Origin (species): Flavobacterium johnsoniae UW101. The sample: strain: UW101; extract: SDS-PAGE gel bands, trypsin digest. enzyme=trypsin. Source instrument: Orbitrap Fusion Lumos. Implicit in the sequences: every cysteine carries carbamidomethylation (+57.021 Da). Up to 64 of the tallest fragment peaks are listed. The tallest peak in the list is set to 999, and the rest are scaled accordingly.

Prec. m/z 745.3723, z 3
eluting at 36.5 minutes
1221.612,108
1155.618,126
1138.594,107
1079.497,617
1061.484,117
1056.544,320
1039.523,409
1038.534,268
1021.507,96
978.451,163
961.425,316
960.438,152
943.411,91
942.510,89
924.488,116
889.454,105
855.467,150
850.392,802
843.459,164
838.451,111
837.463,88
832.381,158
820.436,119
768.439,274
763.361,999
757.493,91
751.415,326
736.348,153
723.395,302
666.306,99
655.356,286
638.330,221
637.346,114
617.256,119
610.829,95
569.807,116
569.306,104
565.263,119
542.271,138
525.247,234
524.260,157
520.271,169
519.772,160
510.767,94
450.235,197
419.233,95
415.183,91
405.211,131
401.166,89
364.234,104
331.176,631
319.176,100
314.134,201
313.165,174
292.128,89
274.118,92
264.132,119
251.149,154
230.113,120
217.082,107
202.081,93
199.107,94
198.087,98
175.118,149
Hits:
1. QYIHLLSSNVTQSPTDTW(ox)K (confidence 0.75)
Interpreted peaks: PT internal at 199.107; SN internal at 202.081; TD internal at 217.082; TQ internal at 230.113; IH internal at 251.149; a(2) at 264.132; b(2)-H2O at 274.118; b(2) at 292.128; PTD internal at 314.134; b(5)-H2O^2+ at 319.176; y(2)-H2O at 331.176; IHL internal at 364.234; SPTD internal at 401.166; b(3) at 405.211; PTDT internal at 415.183; b(7)-H2O^2+ at 419.233; y(3) at 450.235; b(9)-H2O^2+ at 519.772; b(9)-H2O^2+ isotope at 520.271; b(4)-H2O at 524.260; b(4)-NH3 at 525.247; b(4) at 542.271; y(4) at 565.263; b(10)-H2O^2+ at 569.306; b(10)-H2O^2+ isotope at 569.807; PTDTW(ox) internal at 617.256; b(5)-H2O at 637.346; b(5)-NH3 at 638.330; b(5) at 655.356; y(5) at 666.306; b(6)-NH3 at 751.415; y(6) at 763.361; b(6) at 768.439; y(7)-H2O at 832.381; b(7)-H2O at 837.463; b(7)-NH3 at 838.451; y(7) at 850.392; b(7) at 855.467; b(8)-H2O at 924.488; b(8) at 942.510; y(8)-H2O at 960.438; y(8)-NH3 at 961.425; y(8) at 978.451; b(9)-H2O at 1038.534; b(9)-NH3 at 1039.523; b(9) at 1056.544; y(9)-H2O at 1061.484; y(9) at 1079.497; b(10)-NH3 at 1138.594; b(10) at 1155.618